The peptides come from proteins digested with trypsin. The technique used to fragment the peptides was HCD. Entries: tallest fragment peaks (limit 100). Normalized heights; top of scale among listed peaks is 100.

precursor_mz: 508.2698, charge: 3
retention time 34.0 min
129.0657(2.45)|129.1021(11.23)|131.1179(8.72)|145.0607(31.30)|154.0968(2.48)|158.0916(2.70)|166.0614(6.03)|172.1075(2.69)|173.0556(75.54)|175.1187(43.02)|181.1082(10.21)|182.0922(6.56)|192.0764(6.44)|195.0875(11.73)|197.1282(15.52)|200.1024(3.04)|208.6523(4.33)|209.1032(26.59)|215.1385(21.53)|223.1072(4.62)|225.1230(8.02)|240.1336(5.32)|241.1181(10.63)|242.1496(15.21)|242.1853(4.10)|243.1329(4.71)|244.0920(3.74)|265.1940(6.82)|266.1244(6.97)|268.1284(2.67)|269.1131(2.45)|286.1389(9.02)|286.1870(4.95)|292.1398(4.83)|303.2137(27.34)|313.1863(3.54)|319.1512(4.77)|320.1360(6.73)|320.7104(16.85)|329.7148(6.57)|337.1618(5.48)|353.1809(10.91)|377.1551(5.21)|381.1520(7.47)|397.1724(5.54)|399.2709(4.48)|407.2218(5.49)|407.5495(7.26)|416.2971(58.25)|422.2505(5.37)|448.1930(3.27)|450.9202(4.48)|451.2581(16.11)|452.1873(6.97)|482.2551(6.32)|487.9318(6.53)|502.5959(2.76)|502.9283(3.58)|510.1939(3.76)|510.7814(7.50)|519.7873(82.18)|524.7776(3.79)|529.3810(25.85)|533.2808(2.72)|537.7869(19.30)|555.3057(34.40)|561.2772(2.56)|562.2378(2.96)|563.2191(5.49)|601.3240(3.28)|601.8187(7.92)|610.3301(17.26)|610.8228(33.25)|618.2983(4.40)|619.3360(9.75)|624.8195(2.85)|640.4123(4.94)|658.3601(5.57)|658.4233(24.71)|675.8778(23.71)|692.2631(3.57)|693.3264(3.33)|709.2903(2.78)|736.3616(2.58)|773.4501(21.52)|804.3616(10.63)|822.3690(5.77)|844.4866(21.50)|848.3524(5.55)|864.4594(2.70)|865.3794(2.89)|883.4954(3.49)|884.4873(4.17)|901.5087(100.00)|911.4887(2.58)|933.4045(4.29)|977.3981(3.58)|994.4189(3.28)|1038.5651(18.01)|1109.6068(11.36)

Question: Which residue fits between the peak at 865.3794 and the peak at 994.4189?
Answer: Difference 129.0395, in line with glutamate (E) (residue mass 129.0426).

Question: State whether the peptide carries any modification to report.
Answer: Yes. To be listed: carbamylation on the N-terminus.

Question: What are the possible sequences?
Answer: [Carbamyl]-ELQAHGADELLKR [near certain, 99%]

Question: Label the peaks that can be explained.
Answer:
m/z 901.5087: y8
m/z 519.7873: y9^2
m/z 173.0556: b1
m/z 416.2971: y3
m/z 175.1187: y1
m/z 555.3057: y10^2
m/z 610.8228: y11-17^2
m/z 145.0607: a1
m/z 303.2137: y2
m/z 209.1032: int AH
m/z 529.3810: y4
m/z 658.4233: y5
m/z 675.8778: y12^2
m/z 215.1385: int EL-28
m/z 773.4501: y6
m/z 844.4866: y7
m/z 1038.5651: y9
m/z 610.3301: y11-18^2
m/z 320.7104: y5-18^2
m/z 451.2581: y8^2
m/z 242.1496: int LQ
m/z 195.0875: int HG
m/z 1109.6068: y10
m/z 181.1082: int AH-28
m/z 619.3360: y11^2
m/z 286.1389: b2
m/z 225.1230: int EL-18
m/z 510.7814: y9-18^2
m/z 381.1520: int HGAD
m/z 266.1244: int AHG
m/z 265.1940: y4^2
m/z 329.7148: y5^2
m/z 848.3524: b8-17
m/z 397.1724: b3-17
m/z 337.1618: int QAH
m/z 286.1870: y2-17
m/z 640.4123: y5-18
m/z 243.1329: int EL
m/z 399.2709: y3-17
m/z 450.9202: y12^3
m/z 208.6523: y3^2
m/z 884.4873: y8-17
m/z 242.1853: int LK
m/z 244.0920: int GAD
m/z 977.3981: b9-17
m/z 502.9283: prec-17^3 isotope
m/z 313.1863: int LQA
m/z 883.4954: y8-18
m/z 994.4189: b9
m/z 200.1024: int QA
m/z 865.3794: b8
m/z 502.5959: prec-17^3
m/z 158.0916: y1-17
m/z 172.1075: int QA-28
m/z 268.1284: b2-18
m/z 129.0657: int GA